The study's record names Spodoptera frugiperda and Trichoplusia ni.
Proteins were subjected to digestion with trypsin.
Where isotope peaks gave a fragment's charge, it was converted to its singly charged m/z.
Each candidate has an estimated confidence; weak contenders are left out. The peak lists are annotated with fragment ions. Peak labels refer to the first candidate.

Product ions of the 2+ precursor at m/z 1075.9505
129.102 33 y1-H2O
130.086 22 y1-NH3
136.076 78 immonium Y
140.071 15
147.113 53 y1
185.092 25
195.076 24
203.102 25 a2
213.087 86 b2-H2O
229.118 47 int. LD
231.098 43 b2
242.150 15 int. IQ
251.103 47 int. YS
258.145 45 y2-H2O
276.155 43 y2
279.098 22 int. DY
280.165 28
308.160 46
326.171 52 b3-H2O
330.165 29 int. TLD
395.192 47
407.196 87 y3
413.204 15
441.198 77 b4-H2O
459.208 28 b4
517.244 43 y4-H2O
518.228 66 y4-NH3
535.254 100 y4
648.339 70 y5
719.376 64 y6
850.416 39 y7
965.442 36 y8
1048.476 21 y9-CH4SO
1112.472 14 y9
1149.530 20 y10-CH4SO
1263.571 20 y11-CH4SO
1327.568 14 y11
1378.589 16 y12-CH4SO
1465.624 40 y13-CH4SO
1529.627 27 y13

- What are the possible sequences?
  ETLDYSDNTM(+15.99)DMAIQMEK
P(correct): 99%

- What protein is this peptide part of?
  Cysteine--tRNA ligase, cytoplasmic (LOC118263278, A0A9R0CVZ2, Spodoptera frugiperda), residues 428 to 445; number of other genes with the same peptide: 1.

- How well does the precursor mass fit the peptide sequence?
  The m/z calculates to 1075.9500, so the error is +0.5 ppm.

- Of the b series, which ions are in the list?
  b2 and b4.